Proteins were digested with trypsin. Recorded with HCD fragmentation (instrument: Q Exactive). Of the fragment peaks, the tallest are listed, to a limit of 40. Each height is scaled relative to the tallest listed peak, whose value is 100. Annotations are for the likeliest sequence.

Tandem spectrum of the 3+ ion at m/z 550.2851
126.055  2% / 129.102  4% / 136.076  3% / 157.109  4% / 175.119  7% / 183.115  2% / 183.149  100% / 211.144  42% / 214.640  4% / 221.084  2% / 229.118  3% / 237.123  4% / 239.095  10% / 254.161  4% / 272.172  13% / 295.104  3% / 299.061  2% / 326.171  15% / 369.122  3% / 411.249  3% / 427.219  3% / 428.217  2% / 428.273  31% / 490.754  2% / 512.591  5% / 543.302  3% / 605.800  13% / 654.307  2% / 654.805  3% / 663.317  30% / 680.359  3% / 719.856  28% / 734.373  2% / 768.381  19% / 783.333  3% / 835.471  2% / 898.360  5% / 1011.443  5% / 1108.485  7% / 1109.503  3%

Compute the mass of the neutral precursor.
It comes to 1647.833 Da, via (m/z − 1.00728) × 3.

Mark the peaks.
- y1 +R, 175.119
- y2 +P, 272.172
- y3 +R, 428.273
- y3^2, 214.640
- y4 +D, 543.302
- y5 +H, 680.359
- y8^2 +QTA, 490.754
- y10^2 +TE, 605.800
- y11^2 +D, 663.317
- y12^2 +L, 719.856
- y13^2 +P, 768.381
- y13^3, 512.591
- b2 +IP, 211.144
- y1-H2O, 157.109
- y2-H2O, 254.161
- y3-NH3, 411.249
- y6-NH3, 734.373
- y11-H2O^2, 654.307
- y11-NH3^2, 654.805
- a2, 183.149
- internal LD, 229.118
- internal PLD, 326.171
- internal PLDT, 427.219

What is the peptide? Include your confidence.
1. IPLDTEQTAHDRPR (prob. 99%)